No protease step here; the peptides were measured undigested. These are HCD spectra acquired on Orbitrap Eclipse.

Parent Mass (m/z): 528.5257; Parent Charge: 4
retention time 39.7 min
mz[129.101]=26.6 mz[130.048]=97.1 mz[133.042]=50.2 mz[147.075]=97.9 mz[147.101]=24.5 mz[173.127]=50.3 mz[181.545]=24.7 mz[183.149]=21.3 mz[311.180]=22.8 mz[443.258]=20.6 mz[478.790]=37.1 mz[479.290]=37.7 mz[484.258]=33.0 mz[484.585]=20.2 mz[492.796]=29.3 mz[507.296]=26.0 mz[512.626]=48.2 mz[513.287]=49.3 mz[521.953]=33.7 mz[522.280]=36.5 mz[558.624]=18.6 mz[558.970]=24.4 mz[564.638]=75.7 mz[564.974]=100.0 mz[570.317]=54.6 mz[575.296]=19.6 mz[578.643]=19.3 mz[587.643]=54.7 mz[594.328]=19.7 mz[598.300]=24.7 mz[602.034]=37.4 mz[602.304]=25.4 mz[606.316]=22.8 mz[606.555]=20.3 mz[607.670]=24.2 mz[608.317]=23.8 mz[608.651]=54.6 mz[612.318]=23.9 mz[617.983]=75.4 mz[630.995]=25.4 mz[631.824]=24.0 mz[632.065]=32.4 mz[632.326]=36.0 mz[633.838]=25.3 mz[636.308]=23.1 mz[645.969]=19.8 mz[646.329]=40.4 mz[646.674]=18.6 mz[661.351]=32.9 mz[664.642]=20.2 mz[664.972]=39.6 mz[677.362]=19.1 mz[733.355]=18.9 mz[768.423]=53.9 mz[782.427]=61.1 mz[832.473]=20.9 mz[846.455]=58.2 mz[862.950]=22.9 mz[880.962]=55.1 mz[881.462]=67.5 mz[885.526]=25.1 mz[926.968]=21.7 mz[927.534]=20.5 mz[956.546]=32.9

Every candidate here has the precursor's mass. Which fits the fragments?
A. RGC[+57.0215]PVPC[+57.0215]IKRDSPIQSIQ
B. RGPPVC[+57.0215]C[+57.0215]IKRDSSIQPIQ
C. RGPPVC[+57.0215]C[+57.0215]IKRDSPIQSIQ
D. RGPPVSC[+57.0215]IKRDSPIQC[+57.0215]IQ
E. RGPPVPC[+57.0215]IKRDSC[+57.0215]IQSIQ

Choose D, RGPPVSC[+57.0215]IKRDSPIQC[+57.0215]IQ. Count the b and y ions that match: 3 for A, 5 for B, 5 for C, 12 for D and 4 for E.

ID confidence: 0.99
Annotation: 130.048 is y1-NH3; 133.042 is immonium C(cam); 147.075 is y1; 311.180 is b3; 484.258 is b13(3+); 507.296 is b5; 521.953 is b14(3+); 564.638 is b15(3+); 564.974 is b15(3+) M+1; 594.328 is b6; 612.318 is int. PIQC[+57.0215]I; 617.983 is b16(3+); 633.838 is b11(2+); 677.362 is b12(2+); 782.427 is b14(2+); 846.455 is b15(2+)